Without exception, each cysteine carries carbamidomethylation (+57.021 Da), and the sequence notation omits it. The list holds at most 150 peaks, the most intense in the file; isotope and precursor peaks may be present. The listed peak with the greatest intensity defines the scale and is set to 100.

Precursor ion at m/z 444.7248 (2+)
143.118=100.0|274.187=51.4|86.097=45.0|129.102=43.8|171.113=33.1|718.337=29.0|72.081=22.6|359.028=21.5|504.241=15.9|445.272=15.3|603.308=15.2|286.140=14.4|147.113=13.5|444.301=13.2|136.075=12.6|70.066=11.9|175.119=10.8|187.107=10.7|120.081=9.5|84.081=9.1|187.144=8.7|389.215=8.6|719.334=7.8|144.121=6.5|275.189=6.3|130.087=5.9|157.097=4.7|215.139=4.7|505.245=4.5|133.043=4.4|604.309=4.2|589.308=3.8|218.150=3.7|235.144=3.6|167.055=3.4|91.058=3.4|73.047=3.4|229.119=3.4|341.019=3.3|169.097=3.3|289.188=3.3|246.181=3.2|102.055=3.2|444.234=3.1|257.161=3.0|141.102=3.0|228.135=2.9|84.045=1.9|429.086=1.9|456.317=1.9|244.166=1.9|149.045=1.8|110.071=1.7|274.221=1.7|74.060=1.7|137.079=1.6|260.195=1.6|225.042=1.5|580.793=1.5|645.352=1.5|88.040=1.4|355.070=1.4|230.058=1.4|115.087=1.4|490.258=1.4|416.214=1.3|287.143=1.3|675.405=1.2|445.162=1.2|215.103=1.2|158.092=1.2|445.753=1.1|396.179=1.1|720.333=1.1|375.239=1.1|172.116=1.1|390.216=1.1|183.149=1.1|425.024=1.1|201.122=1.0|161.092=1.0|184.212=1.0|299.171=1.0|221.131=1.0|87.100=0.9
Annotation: 72.081: Imm-V, 86.097: Imm-L/I, 87.100: Imm-L/I 13C, 88.040: Imm-D, 143.118: a2, 144.121: a2 13C, 158.092: y1-NH3, 171.113: b2, 172.116: b2 13C, 175.119: y1, 187.107: int. DV-CO, 201.122: int. LD-CO, 215.103: int. DV, 229.119: int. LD, 257.161: y2-NH3, 274.187: y2, 275.189: y2 13C, 286.140: b3, 287.143: b3 13C, 389.215: y3, 390.216: y3 13C, 416.214: y7²⁺, 504.241: y4, 505.245: y4 13C, 603.308: y5, 604.309: y5 13C, 718.337: y6, 719.334: y6 13C, 720.333: y6 13C2
What it could be: {"GLDVDDVR": "secure"}
Theoretical neutral mass: 887.4349 Da | Error: +0.2 ppm | Share of listed intensity explained: 60% | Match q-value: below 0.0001 | Stretches of unproven order: none

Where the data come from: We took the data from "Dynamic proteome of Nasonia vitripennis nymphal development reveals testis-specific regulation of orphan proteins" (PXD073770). Source organism: Nasonia vitripennis. Protease used: trypsin. The data come from Q Exactive HF.